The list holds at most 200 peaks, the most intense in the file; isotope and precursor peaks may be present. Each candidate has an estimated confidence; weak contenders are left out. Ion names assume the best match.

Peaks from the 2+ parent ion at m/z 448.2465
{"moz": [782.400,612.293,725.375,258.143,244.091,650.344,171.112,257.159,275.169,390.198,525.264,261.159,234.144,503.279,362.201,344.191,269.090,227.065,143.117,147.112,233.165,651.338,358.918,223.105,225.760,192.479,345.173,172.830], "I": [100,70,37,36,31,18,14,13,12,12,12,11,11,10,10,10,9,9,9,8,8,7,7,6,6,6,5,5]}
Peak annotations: 147.112 (y_1); 234.144 (y_2); 362.201 (y_3); 525.264 (y_4); 612.293 (y_5); 725.375 (y_6); 782.400 (y_7); 171.112 (b_2); 344.191 (y_3-H2O); 345.173 (y_3-NH3); 143.117 (a_2); 258.143 (internal-GLS)
Top hit: LGLSYQSK
Conf.: 0.99
Close rivals: none in contention
Mods: none | Calculated mass: 894.4811 Da | Precursor error: -2.9 ppm | Matched intensity: 66% | Bond coverage: 7 of 7 | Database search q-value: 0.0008 | Organism: Arabidopsis thaliana | Observed mass: 894.478 Da | Specificity: one end was not made by the enzyme | Order taken from the database: none

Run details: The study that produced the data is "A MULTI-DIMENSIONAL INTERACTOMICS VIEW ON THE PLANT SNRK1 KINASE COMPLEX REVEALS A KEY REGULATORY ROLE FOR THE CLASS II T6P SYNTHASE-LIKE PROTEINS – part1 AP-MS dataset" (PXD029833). The sample derives from Arabidopsis thaliana. Protease for the digest: trypsin.